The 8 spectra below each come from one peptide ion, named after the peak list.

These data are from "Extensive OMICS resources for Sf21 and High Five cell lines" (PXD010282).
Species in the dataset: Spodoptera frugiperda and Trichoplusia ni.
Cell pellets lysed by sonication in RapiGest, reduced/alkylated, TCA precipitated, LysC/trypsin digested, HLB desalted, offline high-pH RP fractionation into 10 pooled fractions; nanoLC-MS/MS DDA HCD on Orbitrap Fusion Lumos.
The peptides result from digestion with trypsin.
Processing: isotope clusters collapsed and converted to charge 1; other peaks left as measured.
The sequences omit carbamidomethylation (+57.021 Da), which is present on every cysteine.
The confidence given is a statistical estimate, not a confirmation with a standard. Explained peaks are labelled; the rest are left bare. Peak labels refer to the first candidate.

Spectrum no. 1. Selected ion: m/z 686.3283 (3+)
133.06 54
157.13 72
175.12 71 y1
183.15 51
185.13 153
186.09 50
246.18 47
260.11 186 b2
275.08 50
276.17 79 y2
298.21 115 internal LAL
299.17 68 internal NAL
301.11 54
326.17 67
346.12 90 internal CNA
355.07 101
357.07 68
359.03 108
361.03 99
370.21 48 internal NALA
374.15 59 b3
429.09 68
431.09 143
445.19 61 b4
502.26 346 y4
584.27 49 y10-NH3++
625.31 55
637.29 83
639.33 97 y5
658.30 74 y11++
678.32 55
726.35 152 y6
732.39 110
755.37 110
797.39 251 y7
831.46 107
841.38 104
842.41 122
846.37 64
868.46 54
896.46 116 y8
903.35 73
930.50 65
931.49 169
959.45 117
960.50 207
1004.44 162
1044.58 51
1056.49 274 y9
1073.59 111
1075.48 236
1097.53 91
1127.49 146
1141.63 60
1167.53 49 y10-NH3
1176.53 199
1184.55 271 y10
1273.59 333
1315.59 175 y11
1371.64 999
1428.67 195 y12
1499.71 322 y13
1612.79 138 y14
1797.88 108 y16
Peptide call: VCNALALMQCVASHPETR
Reliability: 99%
Modifications: only the fixed ones
Calculated mass: 2055.9652 Da
Share of listed intensity explained: 40%

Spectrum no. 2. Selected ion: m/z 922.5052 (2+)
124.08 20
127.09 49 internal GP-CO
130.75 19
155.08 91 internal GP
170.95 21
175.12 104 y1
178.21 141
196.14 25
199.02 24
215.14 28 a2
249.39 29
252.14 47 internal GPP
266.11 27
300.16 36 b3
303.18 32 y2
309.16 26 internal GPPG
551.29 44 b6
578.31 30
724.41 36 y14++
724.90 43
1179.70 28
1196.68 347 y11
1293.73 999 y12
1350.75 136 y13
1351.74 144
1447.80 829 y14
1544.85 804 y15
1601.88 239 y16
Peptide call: IEGPPGPPGGLQTLNIQR
Reliability: 90%
Modifications: none
Calculated mass: 1842.9952 Da
Share of listed intensity explained: 87%

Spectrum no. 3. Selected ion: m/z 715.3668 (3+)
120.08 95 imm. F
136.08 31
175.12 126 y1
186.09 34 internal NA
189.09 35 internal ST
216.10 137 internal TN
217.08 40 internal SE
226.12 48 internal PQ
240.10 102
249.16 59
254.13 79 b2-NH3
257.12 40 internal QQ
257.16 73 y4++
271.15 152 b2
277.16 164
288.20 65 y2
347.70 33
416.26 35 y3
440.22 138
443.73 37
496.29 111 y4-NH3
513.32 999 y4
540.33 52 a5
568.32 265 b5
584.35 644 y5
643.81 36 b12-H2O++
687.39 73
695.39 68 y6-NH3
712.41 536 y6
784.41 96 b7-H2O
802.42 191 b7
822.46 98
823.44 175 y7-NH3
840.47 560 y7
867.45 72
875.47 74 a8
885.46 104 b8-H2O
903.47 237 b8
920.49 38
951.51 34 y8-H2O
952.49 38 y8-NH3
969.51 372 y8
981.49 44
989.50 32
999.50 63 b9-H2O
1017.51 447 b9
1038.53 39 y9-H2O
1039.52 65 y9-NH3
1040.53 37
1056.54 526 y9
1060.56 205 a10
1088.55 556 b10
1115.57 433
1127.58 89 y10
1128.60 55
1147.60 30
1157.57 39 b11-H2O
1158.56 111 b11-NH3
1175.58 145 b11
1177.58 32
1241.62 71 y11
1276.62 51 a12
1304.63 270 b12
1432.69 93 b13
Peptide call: NRPSLFSTNASEQQAPQIR
Reliability: 95%
Modifications: none
Calculated mass: 2143.0770 Da
Share of listed intensity explained: 85%

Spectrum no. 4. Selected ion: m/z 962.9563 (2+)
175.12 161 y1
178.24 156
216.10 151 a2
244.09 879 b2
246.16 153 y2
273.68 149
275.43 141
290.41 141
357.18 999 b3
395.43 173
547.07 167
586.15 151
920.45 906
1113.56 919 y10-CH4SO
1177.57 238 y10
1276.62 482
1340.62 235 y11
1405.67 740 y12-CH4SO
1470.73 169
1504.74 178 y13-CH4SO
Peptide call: NELVEYSQM(ox)QNIDVAR
Reliability: 90%
Modifications: oxidation on M9
Calculated mass: 1923.8996 Da
Share of listed intensity explained: 64%

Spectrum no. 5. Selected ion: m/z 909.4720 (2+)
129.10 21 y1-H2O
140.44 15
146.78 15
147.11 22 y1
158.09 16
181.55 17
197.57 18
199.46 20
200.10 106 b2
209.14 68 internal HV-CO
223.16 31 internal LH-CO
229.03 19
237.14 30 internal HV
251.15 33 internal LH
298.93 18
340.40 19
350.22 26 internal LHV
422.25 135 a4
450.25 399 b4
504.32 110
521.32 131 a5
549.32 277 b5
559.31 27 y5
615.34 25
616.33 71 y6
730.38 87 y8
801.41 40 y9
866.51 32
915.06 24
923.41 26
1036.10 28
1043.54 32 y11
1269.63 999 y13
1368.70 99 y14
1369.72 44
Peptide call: AQLHVPELEAGGGPDLSK
Reliability: 99%
Modifications: none
Calculated mass: 1816.9319 Da
Share of listed intensity explained: 86%

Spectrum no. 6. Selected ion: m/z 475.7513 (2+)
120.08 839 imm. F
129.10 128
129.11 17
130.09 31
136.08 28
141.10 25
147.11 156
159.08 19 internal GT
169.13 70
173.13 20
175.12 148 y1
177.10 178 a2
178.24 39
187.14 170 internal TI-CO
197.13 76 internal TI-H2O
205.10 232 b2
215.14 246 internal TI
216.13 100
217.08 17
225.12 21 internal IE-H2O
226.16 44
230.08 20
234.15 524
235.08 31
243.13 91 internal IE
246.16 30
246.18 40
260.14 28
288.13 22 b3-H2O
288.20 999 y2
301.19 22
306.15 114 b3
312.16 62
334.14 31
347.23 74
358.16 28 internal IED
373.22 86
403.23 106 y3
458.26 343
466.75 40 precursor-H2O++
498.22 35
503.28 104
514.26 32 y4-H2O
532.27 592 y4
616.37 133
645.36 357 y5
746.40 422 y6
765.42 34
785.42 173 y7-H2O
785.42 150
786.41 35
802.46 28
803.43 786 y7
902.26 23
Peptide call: FGTIEDIR
Reliability: 99%
Modifications: none
Calculated mass: 949.4869 Da
Share of listed intensity explained: 69%

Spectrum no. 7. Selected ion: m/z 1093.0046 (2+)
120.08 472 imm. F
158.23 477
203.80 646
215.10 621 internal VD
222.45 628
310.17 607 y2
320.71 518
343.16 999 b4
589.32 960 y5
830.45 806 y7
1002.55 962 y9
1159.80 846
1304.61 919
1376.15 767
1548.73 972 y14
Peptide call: GAVDFFDENGMTALQHAAYK
Reliability: 90%
Modifications: none
Calculated mass: 2183.9946 Da
Share of listed intensity explained: 57%

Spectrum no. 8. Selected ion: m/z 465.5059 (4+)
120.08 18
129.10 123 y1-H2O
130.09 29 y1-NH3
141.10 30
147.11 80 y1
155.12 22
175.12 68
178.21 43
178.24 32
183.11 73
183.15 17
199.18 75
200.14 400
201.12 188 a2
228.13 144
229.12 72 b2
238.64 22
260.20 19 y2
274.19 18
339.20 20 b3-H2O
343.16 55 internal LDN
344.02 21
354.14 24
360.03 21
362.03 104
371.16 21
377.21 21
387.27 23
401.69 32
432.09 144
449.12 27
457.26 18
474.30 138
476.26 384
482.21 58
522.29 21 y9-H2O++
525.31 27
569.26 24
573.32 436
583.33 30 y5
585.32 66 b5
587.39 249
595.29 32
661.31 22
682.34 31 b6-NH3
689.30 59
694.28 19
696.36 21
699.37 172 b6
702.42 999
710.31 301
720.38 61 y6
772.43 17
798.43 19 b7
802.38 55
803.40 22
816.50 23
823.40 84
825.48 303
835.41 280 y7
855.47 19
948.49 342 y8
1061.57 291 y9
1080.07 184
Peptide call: DLKLDNVLLDHEGHIK
Reliability: 99%
Modifications: none
Calculated mass: 1857.9949 Da
Share of listed intensity explained: 28%